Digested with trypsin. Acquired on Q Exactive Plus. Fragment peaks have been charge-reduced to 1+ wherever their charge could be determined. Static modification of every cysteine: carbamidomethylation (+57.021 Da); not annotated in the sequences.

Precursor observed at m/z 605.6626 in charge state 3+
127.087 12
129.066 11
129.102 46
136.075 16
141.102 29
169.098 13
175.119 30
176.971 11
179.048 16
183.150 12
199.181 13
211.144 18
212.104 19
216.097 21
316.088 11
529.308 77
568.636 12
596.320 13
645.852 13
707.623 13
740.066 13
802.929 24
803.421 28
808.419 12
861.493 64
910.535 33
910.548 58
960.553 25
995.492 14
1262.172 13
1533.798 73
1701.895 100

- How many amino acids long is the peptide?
  It contains 17 residues.

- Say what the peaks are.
  AG internal = 129.066, PA-CO internal = 141.102, PA internal = 169.098, y1 = 175.119, a2 = 183.150, b2 = 211.144, y5 = 529.308, y12^2+ = 645.852, y15^2+ = 802.929, y8 = 861.493, y9 = 960.553, y14 = 1533.798, y16 = 1701.895

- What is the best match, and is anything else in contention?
  LPAGWCGLVGFKPSLGR (0.99)

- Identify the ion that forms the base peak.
  Ion: y16. m/z: 1701.895. Corresponds to the last 16 residues (PAGWCGLVGFKPSLGR), charge 1+.

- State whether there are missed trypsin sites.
  Missed cleavages: none.

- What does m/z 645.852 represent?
  mz=645.852; ion=y12^2+; description=the last 12 residues (CGLVGFKPSLGR), charge 2+

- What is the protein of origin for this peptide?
  Amidase (aam_2, A0A0F6RUT0), residues 182 to 198 (not unique: other genes encoding it, 10).